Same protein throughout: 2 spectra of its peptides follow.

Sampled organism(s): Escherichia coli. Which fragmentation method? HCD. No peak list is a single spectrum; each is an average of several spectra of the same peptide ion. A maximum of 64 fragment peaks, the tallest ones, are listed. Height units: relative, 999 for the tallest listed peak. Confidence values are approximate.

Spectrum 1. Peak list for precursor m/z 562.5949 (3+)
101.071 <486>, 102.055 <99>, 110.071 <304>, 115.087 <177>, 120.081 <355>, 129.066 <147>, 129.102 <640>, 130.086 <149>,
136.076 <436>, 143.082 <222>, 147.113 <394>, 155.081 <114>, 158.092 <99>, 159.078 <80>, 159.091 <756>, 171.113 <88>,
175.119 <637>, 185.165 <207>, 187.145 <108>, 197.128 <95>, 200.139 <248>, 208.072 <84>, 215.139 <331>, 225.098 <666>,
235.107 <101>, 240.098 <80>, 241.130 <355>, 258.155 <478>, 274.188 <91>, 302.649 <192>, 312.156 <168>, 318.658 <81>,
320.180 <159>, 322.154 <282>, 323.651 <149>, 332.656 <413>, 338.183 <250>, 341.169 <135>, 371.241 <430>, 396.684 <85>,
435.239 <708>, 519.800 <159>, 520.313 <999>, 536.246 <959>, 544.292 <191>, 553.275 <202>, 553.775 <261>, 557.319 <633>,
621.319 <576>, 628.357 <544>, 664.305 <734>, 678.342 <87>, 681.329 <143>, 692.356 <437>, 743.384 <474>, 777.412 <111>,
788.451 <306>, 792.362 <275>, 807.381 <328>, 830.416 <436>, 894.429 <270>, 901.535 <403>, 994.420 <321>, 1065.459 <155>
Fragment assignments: 101.071 -> Q immonium, 136.076 -> Y immonium, 158.092 -> y1-NH3+, 159.091 -> W immonium, 175.119 -> y1+, 241.130 -> b2-NH3+, 258.155 -> b2+, 302.649 -> y4-NH3++, 322.154 -> y2+, 323.651 -> b5-H2O++, 332.656 -> b5++, 371.241 -> y3-CH4SO+, 396.684 -> b6++, 435.239 -> y3+, 536.246 -> b4+, 557.319 -> y4-CH4SO+, 621.319 -> y4+, 628.357 -> y5-CH4SO+, 664.305 -> b5+, 692.356 -> y5+, 743.384 -> y6-CH4SO+, 792.362 -> b6+, 807.381 -> y6+, 830.416 -> y7-CH4SO+, 994.420 -> b8+, 1065.459 -> b9+
Plausible peptides: {"TRYDQQSDAWIM[+15.9949]R": "near certain"}

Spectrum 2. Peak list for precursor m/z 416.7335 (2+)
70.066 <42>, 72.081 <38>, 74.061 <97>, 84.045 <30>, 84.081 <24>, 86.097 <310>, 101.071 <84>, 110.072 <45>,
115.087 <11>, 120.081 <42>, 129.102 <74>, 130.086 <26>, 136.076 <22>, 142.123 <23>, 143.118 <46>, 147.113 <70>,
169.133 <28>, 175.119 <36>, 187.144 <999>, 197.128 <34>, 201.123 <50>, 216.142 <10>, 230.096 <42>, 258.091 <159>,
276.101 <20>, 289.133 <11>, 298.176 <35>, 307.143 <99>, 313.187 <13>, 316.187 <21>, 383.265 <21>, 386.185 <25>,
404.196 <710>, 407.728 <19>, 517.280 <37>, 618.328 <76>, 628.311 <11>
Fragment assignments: 70.066 -> P immonium, 74.061 -> a1+, 84.081 -> K-NH3 immonium, 86.097 -> L/I immonium, 129.102 -> y1-H2O+, 130.086 -> y1-NH3+, 147.113 -> y1+, 187.144 -> a2+, 197.128 -> b2-H2O+, 230.096 -> internal-PC[+57.0215]-CO, 258.091 -> internal-PC[+57.0215], 289.133 -> y2-H2O+, 298.176 -> b3-H2O+, 307.143 -> y2+, 316.187 -> b3+, 386.185 -> y3-H2O+, 404.196 -> y3+, 407.728 -> precursor-H2O++, 517.280 -> y4+, 618.328 -> y5+
Plausible peptides: {"TLTIPC[+57.0215]K": "near certain"}

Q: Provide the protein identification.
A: Uncharacterized protein YebV (yebV, P64503).

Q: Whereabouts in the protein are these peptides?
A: TLTIPCK (26-32), TRYDQQSDAWIMR (64-76).

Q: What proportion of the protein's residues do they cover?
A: 26% (20 of 78 residues).